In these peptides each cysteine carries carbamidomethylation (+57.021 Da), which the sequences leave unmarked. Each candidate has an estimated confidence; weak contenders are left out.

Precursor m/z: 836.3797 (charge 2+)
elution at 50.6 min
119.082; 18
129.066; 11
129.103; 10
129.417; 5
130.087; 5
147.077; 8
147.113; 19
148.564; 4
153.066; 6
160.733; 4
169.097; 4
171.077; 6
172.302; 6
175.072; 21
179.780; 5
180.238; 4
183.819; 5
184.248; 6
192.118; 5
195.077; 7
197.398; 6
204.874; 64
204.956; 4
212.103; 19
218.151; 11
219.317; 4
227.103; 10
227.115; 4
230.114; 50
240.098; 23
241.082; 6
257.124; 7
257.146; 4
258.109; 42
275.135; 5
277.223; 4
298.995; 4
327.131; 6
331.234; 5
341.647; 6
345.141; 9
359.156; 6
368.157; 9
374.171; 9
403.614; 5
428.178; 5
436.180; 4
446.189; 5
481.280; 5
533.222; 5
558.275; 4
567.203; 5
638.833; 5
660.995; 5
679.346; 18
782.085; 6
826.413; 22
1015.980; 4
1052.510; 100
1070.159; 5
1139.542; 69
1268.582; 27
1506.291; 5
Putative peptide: SSTQESPEFSCTLAK (99%)
Modifications: only the fixed ones
Formula: C69H110N18O28S
Mass error: -0.5 ppm
Matched intensity: 61%
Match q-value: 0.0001
Precursor neutral mass: 1670.745 Da
Labelled peaks: y1-18 = 129.10, y1-17 = 130.09, a2 = 147.08, y1 = 147.11, b2 = 175.07, internal-TQ-18 = 212.10, y2 = 218.15, internal-PE = 227.10, internal-TQ = 230.11, b3-18 = 258.11, internal-QES-18 = 327.13, y3 = 331.23, internal-QES = 345.14, internal-TQE = 359.16, internal-PEF = 374.17, internal-STQE = 446.19, b5 = 533.22, y6 = 679.35, y7 = 826.41, y9 = 1052.51, y10 = 1139.54, y11 = 1268.58

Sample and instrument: Cleavage enzyme: trypsin. Data acquired on Q Exactive.